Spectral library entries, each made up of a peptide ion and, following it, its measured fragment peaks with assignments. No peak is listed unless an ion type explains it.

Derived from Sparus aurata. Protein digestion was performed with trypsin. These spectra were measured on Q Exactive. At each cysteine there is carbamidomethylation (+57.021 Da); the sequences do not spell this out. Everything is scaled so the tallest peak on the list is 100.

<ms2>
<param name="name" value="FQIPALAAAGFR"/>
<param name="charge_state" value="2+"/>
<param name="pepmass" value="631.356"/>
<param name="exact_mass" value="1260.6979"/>
<mass>120.081 175.119 259.107 276.133 282.179 592.316 705.401 776.439 873.491 986.577</mass>
<abundance>100 18 21 89 8 8 14 9 100 10</abundance>
<annotation>"F immonium" "y1" "b2-17" "b2" "internal IPA" "y6" "y7" "y8" "y9" "y10"</annotation>
</ms2>
Reliability: 99%

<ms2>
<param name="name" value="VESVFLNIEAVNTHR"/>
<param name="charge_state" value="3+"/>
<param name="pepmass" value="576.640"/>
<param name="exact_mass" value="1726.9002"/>
<mass>120.081 159.113 175.119 187.108 201.123 229.118 233.165 261.159 298.139 334.175 375.202 527.269 626.336 697.373 826.416 939.497 1053.542 1166.627</mass>
<abundance>100 46 40 16 68 50 27 14 33 15 19 42 25 51 92 32 47 30</abundance>
<annotation>"F immonium" "internal SV-28" "y1" "internal SV" "a2" "b2" "internal FL-28" "internal FL" "b3-18" "internal SVF" "internal FLN" "y4" "y5" "y6" "y7" "y8" "y9" "y10"</annotation>
</ms2>
Reliability: 99%